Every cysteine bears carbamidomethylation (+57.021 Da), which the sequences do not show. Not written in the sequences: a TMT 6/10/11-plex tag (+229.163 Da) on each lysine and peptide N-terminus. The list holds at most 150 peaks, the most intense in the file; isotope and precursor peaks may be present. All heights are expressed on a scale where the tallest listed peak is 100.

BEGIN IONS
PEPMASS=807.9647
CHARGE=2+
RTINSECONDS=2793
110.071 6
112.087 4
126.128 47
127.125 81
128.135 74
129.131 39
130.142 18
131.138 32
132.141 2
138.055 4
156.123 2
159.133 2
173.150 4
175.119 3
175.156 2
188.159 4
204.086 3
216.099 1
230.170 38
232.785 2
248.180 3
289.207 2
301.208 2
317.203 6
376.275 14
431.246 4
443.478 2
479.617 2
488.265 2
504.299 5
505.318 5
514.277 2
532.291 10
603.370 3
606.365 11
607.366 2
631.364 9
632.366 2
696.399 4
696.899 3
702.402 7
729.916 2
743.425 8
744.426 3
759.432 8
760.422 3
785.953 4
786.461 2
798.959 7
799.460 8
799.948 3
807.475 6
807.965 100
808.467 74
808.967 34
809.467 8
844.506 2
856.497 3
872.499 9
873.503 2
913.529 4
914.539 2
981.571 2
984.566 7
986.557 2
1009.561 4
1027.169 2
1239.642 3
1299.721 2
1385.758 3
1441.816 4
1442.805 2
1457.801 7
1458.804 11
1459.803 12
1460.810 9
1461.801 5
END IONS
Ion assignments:
ion	m/z
y1+	376.28
y2+	505.32
y3+	606.37
y4+	743.43
y5+	856.50
y6+	913.53
y7+	984.57
b1+	317.20
b2+	431.25
b3+	532.29
b4+	631.36
b5+	702.40
b7+	872.50
b8+	1009.56
b10+	1239.64
b3-H2O+	514.28
a1+	289.21
a3+	504.30
a4+	603.37
a7+	844.51
a8+	981.57
p-H2O++	798.96
p-NH3++	799.46
p++	807.97
internal NT	216.10
Imm-H	110.07
whole tag	230.17
tag reporter	126.13
tag reporter	127.13
tag reporter	128.14
tag reporter	129.13
tag reporter	130.14
tag reporter	131.14
tag reporter 13C	132.14
y3+ 13C	607.37
b4+ 13C	632.37
y4+ 13C	744.43
p++ 13C	808.47
p++ 13C2	808.97
p++ 13C3	809.47
b7+ 13C	873.50
y6+ 13C	914.54
Candidates, best first:
  SNTVAGLHTEK (prob. 99%)
Modified residues: only the fixed ones
Formula: C64[13C]8H121N17[15N]2O22
Mass error: +0.4 ppm
Explained intensity: 84%
Bonds covered: 10 of 10
Species: Canis lupus
Precursor neutral mass: 1613.915 Da

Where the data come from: The sample was obtained from Canis lupus. Conditions of this sample: material: serum. The protease used was trypsin. Source instrument: Q Exactive.